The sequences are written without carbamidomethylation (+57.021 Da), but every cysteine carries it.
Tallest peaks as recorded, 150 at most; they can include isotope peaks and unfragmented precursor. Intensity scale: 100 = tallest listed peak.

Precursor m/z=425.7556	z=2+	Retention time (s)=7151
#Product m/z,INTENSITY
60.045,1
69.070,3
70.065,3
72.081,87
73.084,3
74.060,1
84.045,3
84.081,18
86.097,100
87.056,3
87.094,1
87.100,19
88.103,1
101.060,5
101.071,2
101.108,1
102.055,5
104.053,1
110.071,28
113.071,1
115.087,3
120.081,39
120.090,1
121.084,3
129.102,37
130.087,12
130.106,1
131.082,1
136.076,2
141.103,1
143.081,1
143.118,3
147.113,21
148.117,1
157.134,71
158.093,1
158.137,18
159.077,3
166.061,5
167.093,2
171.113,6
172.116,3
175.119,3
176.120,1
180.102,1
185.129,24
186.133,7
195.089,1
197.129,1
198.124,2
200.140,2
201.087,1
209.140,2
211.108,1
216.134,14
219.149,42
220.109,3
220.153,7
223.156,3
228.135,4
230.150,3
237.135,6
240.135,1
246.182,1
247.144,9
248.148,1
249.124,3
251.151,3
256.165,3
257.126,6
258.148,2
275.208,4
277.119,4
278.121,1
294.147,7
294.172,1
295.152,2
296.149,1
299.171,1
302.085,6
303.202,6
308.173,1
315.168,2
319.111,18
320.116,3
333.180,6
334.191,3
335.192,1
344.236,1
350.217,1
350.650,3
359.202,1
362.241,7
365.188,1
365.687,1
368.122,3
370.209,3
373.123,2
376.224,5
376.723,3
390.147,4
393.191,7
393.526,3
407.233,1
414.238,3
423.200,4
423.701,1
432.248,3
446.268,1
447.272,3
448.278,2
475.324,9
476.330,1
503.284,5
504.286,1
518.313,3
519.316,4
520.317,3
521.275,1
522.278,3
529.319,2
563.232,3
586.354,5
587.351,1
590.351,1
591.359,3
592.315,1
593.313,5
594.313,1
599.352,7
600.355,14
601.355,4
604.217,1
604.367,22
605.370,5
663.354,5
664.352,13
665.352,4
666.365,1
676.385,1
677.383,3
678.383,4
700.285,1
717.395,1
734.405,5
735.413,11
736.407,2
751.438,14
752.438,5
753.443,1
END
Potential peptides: {"VFELSKK": "99%"}
Mods: none
Precursor mass error: +0.8 ppm
Bond coverage: 6 of 6
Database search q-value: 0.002
Protein: Zinc protease PqqE (pqqE, O25656)
Residues: 230-236
Taxon: Helicobacter pylori
Order not shown by the fragments: none
Fragment matches: 60.045 [imm. S]; 72.081 [imm. V]; 73.084 [imm. V 13C]; 84.045 [imm. E-18]; 84.081 [imm. K-17]; 86.097 [imm. L/I]; 87.100 [imm. L/I 13C]; 88.103 [imm. L/I 13C2]; 101.108 [imm. K]; 102.055 [imm. E]; 120.081 [imm. F]; 121.084 [imm. F 13C]; 129.102 [y(1)-18]; 130.087 [y(1)-17]; 130.106 [y(1)-18 13C]; 147.113 [y(1)]; 148.117 [y(1) 13C]; 198.124 [internal-SK-18]; 216.134 [internal-SK]; 219.149 [a(2)]; 220.153 [a(2) 13C]; 247.144 [b(2)]; 248.148 [b(2) 13C]; 249.124 [internal-FE-28]; 275.208 [y(2)]; 277.119 [internal-FE]; 278.121 [internal-FE 13C]; 294.172 [y(5)-17^2+]; 362.241 [y(3)]; 376.224 [y(6)^2+]; 376.723 [y(6)^2+ 13C]; 475.324 [y(4)]; 476.330 [y(4) 13C]; 586.354 [y(5)-18]; 604.367 [y(5)]; 605.370 [y(5) 13C]; 734.405 [y(6)-17]; 751.438 [y(6)]; 752.438 [y(6) 13C]; 753.443 [y(6) 13C2]

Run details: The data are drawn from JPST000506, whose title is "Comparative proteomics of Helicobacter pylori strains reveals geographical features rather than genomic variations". Protease used: trypsin.